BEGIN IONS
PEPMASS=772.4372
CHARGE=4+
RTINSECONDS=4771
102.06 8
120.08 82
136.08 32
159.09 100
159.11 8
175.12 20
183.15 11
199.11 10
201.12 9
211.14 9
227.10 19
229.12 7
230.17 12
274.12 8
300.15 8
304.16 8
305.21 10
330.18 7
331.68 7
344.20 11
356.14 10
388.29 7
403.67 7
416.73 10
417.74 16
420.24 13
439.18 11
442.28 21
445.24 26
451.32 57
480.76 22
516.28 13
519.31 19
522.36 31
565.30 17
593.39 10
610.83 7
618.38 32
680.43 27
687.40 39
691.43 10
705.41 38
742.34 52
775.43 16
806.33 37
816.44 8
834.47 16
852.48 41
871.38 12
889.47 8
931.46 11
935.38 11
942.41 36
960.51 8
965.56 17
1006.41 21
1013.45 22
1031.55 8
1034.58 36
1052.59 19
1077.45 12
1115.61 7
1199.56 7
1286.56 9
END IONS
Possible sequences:
* (+304.21)-EMPIGGAALDLVGVPLPEETISAAK(+304.21) [90%]
Modifications: a TMTpro tag on the N-terminus and a TMTpro tag on K25
Molecular formula: C126[13C]14H234N28[15N]4O42S
Precursor error: -1.1 ppm
Matched intensity: 16%
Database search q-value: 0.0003
Neutral mass: 3085.720 Da
Fragment ions:
102.06 imm. E
305.21 intact tag
451.32 y1
522.36 y2
565.30 b2
593.39 y3
680.43 y4
775.43 b4
889.47 b6
960.51 b7
1031.55 b8

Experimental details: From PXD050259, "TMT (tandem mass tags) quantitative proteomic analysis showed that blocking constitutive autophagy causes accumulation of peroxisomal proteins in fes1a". Taxon: Arabidopsis thaliana. Sample details: material: seedlings; medium: MS solid medium. The digest was prepared with trypsin. Which instrument and fragmentation? Q Exactive HF and HCD.